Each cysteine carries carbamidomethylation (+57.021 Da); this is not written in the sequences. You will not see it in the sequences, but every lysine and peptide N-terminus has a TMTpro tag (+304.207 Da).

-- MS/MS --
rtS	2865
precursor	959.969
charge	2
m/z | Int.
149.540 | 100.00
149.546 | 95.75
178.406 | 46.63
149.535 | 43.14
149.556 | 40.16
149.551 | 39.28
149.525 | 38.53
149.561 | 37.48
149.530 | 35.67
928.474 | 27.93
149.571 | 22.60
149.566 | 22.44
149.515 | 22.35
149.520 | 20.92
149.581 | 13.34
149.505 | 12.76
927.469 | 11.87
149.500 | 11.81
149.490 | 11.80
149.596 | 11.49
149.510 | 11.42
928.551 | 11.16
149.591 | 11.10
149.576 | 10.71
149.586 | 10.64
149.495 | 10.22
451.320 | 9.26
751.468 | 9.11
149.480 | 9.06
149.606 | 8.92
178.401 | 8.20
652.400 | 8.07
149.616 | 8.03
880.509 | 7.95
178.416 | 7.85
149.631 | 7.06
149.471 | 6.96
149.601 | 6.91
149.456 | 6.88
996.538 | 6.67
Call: TVFVEDM[Oxidation]TEEQLAS - unlikely
Precursor neutral mass: 1917.923 Da
Fragment matches: 652.40 is b3 | 751.47 is b4 | 880.51 is b5

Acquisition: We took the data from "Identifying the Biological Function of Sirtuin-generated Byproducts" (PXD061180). The sample analysed here came from Homo sapiens. Sample details: strain: HCT116; material: cell lysate; extract: soluble fraction after 48-58 °C heat gradient; multiplexed treatments: water control, O-acetyl-ADP-ribose, ADP-ribose, nicotinamide, NAD, AMP (1 mM each). Proteins were subjected to digestion with trypsin. Peptides were fragmented with HCD and the spectra were recorded on Orbitrap Fusion Lumos.